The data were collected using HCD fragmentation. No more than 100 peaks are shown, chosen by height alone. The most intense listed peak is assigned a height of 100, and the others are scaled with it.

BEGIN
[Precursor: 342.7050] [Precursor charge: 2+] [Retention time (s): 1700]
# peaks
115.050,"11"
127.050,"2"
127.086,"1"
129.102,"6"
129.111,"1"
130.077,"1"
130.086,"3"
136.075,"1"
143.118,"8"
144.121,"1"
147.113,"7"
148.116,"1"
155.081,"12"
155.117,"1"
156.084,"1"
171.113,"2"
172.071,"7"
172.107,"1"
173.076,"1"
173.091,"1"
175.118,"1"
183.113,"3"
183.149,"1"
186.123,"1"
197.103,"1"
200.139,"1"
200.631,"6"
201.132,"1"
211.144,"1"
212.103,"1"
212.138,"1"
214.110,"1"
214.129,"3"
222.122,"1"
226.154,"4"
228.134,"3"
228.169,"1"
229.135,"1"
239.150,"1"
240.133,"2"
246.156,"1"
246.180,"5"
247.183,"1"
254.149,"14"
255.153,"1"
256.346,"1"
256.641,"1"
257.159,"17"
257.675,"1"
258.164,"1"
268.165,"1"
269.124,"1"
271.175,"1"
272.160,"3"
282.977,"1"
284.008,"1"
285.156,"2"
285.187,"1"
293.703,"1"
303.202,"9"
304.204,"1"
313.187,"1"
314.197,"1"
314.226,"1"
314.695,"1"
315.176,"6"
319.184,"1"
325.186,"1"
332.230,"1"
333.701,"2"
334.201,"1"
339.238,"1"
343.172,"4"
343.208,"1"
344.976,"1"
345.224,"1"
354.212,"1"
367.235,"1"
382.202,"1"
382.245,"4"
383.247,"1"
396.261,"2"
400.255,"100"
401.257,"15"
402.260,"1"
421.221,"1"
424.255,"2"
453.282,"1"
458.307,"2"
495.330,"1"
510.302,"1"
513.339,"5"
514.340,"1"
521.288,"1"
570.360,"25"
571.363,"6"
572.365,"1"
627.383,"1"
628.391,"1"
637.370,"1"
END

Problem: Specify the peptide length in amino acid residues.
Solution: It has 8 residues.

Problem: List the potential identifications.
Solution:
1. GGGLPGVK [almost certain]

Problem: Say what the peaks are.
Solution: 147.113 is y1, 246.180 is y2, 303.202 is y3, 400.255 is y4, 200.631 is y4^2+, 513.339 is y5, 570.360 is y6, 627.383 is y7, 314.197 is y7^2+, 115.050 is b2, 172.071 is b3, 285.156 is b4, 129.102 is y1-18, 130.086 is y1-17, 228.169 is y2-18, 382.245 is y4-18, 421.221 is b6-18, 257.159 is a4, 333.701 is p-18^2+, 127.086 is int(PG-28), 143.118 is int(GL-28), 155.081 is int(PG), 171.113 is int(GL), 183.149 is int(LP-28), 211.144 is int(LP), 228.134 is int(GGL), 254.149 is int(PGV), 268.165 is int(GLP), 325.186 is int(GGLP), 367.235 is int(LPGV), 144.121 is int(GL-28) isotope, 148.116 is y1 isotope, 156.084 is int(PG) isotope, 173.076 is b3 isotope, 201.132 is y4^2+ isotope, 229.135 is int(GGL) isotope, 247.183 is y2 isotope, 255.153 is int(PGV) isotope, 258.164 is a4 isotope, 304.204 is y3 isotope, 334.201 is p-18^2+ isotope, 383.247 is y4-18 isotope, 401.257 is y4 isotope, 402.260 is y4 2nd isotope, 514.340 is y5 isotope, 571.363 is y6 isotope, 572.365 is y6 2nd isotope, 628.391 is y7 isotope

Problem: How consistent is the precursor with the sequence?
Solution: The mass error is -1.7 ppm, as the calculated m/z is 342.7056.